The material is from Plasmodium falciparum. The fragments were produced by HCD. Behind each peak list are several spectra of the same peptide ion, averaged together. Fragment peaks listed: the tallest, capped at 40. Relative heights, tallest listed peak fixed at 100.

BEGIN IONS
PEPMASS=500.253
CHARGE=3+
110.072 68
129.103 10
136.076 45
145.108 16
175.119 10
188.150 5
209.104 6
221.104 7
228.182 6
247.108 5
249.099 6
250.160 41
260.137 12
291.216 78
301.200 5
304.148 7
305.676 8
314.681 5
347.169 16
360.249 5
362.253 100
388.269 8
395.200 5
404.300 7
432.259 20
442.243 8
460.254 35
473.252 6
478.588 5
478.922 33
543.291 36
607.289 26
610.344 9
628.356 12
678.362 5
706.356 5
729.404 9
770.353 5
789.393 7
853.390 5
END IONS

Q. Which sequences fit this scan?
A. [iTRAQ4plex]-DSIM[Oxidation]YTEHAK[iTRAQ4plex]
Match probability: 99%
Other possibilities: -

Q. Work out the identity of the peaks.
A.
H immonium 110.072
Y immonium 136.076
intact tag 145.108
HA internal 209.104
y3²⁺ 250.160
b1 260.137
y1 291.216
y4-H2O²⁺ 305.676
y4²⁺ 314.681
b2 347.169
y2 362.253
a3 432.259
b3-H2O 442.243
b3 460.254
precursor-CH4SO³⁺ 478.922
b4-CH4SO 543.291
b4 607.289
y4-H2O 610.344
y4 628.356
b5-CH4SO 706.356
y5 729.404
b5 770.353
b6-H2O 853.390

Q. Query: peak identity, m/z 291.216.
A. The ion y1 accounts for m/z 291.216: the last residue (K), charge 1+.

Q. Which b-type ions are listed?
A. b1, b2, b3, b4 and b5.

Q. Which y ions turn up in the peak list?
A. y1, y2, y3, y4 and y5.